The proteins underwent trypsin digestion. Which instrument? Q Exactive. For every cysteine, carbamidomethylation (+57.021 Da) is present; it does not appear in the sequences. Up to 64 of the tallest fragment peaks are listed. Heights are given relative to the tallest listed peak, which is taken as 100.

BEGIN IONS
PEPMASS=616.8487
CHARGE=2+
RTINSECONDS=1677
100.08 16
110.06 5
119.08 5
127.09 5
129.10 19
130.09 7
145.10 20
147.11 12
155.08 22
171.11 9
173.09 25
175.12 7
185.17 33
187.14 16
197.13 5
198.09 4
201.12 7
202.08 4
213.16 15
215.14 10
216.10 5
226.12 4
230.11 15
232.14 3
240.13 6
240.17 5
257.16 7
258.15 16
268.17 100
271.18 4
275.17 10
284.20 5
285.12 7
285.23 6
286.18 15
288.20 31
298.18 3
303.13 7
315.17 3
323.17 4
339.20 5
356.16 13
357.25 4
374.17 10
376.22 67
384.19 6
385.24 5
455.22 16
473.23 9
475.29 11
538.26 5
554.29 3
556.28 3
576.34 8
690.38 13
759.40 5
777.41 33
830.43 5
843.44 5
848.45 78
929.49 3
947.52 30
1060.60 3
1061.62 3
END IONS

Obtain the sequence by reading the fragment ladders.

The neutral mass is 1231.683 Da for the 2+ precursor at m/z 616.8487.

y ladder from the C-terminus, baseline water + proton = 19.018:
y1 147.11: +128.09 = K
y2 275.17: +128.06 = Q
y3 376.22: +101.05 = T
y4 475.29: +99.07 = V
y5 576.34: +101.05 = T
y6 690.38: +114.04 = N
y7 777.41: +87.03 = S
y8 848.45: +71.04 = A
y9 947.52: +99.07 = V
y10 1060.60: +113.08 = L/I
Last y ion to MH+: 172.09 = a gap that fits A + T (order open)

We read the b series from the N-terminus, starting from a proton (1.007):
b2 173.09: +172.08 = a gap that fits A + T (order open)
b3 286.18: +113.09 = L/I
b4 385.24: +99.06 = V

These singly charged ions give only part of the sequence: <172.08>LVASNTVTQK. Mass does not tell L from I, so L stands for either.

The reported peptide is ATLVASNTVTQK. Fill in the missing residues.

- AT: calculated 172.085, observed 172.08
Peptide mass: 1231.677 Da (calculated).

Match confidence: 0.99
Explained peaks:
- b3-18, 268.17
- y8, 848.45
- y3, 376.22
- y7, 777.41
- int. LV-28, 185.17
- y9, 947.52
- b2, 173.09
- b2-18, 155.08
- a2, 145.10
- y1-18, 129.10
- int. TL-28, 187.14
- y2-17, 258.15
- int. LV, 213.16
- int. TQ, 230.11
- b3, 286.18
- y6, 690.38
- y1, 147.11
- y4, 475.29
- int. ASNT, 374.17
- y2, 275.17
- int. TL, 215.14
- int. VA, 171.11
- y5, 576.34
- int. SNT-18, 285.12
- int. SNT, 303.13
- y2-18, 257.16
- y1-17, 130.09
- int. TV, 201.12
- int. NT, 216.10
- b4, 385.24
- int. TL-18, 197.13
- int. LVA, 284.20
- y7-18, 759.40
- y8-18, 830.43
- int. SN, 202.08
- a4, 357.25
- int. NT-18, 198.09
- y10, 1060.60
- int. NTV, 315.17